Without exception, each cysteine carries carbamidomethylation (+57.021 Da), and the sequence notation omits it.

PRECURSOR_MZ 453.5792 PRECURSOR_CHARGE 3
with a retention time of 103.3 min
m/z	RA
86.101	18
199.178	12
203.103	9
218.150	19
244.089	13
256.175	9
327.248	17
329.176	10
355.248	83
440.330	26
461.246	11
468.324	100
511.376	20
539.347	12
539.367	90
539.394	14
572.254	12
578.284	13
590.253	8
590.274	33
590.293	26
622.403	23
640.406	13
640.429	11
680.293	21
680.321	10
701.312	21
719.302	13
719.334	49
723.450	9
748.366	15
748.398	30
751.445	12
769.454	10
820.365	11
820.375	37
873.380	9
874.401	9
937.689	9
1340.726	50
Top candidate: RVVIATEENEAK
Confidence: near certain
Alternatives: none close
Molecular formula: C57H99N17O21 | Precursor error: -3.2 ppm | Explained intensity: 58% | Cleavages seen: 7 of 11 | Observed mass: 1357.716 Da
Fragment annotation: {"y2": 218.15, "y5": 590.27, "y6": 719.33, "y7": 820.37, "b2": 256.18, "b3": 355.25, "b4": 468.32, "b5": 539.37, "b6": 640.41, "b7": 769.45, "y3-H2O": 329.18, "y6-H2O": 701.31, "y8-H2O": 873.38, "b6-H2O": 622.40, "b7-H2O": 751.45, "a3": 327.25, "a4": 440.33}

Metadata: Recorded for this sample: organism: Helicobacter pylori. The digest was prepared with trypsin.